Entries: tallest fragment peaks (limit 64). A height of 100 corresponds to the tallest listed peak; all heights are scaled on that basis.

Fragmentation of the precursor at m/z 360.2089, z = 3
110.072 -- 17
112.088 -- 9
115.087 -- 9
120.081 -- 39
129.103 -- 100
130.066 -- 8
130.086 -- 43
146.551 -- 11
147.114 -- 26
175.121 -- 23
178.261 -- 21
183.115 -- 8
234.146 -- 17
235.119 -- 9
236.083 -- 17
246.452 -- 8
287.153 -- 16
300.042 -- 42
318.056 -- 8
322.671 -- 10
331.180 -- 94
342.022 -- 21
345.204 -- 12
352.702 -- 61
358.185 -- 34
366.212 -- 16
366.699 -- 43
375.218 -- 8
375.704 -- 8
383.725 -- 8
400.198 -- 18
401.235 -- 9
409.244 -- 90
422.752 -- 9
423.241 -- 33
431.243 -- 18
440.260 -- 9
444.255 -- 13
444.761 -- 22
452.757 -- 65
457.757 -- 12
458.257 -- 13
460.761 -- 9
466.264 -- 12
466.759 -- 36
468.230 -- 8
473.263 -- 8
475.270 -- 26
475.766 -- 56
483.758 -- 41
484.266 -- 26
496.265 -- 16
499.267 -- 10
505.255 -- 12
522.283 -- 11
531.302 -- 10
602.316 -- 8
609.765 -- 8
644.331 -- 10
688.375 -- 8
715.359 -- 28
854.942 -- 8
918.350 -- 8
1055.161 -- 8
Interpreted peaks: 147.114: y1, 234.146: y2, 358.185: b3, 505.255: b4, 331.180: b5^2+, 366.699: b6^2+, 423.241: b7^2+, 466.759: b8^2+, 129.103: y1-18, 130.086: y1-17, 401.235: y4-17, 409.244: y7-18^2+, 452.757: y8-18^2+, 644.331: b5-17, 322.671: b5-17^2+, 715.359: b6-17, 457.757: b8-18^2+, 375.218: int(FRA), 112.088: imm. R-17, 120.081: imm. F, 458.257: b8-18^2+ isotope
Ranked matches:
- RSNFRAISK	near certain
Chemical formula: C46H79N17O13
Calculated mass: 1077.6043 Da
Mass error: +0.5 ppm
Intensity explained: 51%
Cleavages seen: 6 of 8
Protein's organism: Homo sapiens
Observed mass: 1077.605 Da

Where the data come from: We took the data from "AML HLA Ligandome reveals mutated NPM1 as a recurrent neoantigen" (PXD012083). The sample comes from Homo sapiens. No protease was used to prepare these peptides. The technique used to fragment the peptides was HCD.